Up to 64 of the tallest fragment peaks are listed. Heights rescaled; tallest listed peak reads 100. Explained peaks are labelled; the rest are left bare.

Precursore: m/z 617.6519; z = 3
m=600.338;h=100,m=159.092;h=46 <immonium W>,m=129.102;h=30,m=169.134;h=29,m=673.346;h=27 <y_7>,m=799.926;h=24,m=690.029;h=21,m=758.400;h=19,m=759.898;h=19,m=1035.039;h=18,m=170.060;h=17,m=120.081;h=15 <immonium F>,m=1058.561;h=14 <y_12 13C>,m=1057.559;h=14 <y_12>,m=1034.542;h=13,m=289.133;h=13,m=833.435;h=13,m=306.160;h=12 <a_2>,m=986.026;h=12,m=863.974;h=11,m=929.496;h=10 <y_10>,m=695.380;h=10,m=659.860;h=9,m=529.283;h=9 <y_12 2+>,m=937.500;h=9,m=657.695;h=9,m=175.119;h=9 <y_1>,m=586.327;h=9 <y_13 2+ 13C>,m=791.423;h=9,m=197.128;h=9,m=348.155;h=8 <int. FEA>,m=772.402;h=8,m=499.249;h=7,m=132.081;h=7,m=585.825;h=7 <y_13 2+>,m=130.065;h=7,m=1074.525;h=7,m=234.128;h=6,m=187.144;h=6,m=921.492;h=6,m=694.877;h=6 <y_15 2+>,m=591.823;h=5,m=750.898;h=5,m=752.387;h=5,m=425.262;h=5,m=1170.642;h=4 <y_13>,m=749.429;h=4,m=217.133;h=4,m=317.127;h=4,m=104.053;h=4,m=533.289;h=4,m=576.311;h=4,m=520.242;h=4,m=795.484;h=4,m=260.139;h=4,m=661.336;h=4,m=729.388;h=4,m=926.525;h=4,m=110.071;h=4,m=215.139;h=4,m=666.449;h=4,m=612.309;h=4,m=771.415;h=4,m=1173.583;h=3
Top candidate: WFEAFLGAGAKPCGLGAR [0.90]
PTMs: none | Formula: C86H127N23O21S | Backbone bonds with an ion: 6 of 17 | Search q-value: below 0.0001 | Source protein: Aminomethyltransferase (gcvT, B2UNH2) | Organism: Akkermansia muciniphila | Observed mass: 1849.934 Da

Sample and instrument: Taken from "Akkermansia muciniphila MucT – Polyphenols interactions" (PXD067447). The origin of the sample is Akkermansia muciniphila ATCC BAA-835. Conditions of this sample: strain: MucT (ATCC BAA-835); material: cells; medium: basal medium; treatment: vehicle control; time: 21 h. Protein cleavage by trypsin. Note that the data were acquired on Orbitrap Exploris 480 with HCD fragmentation.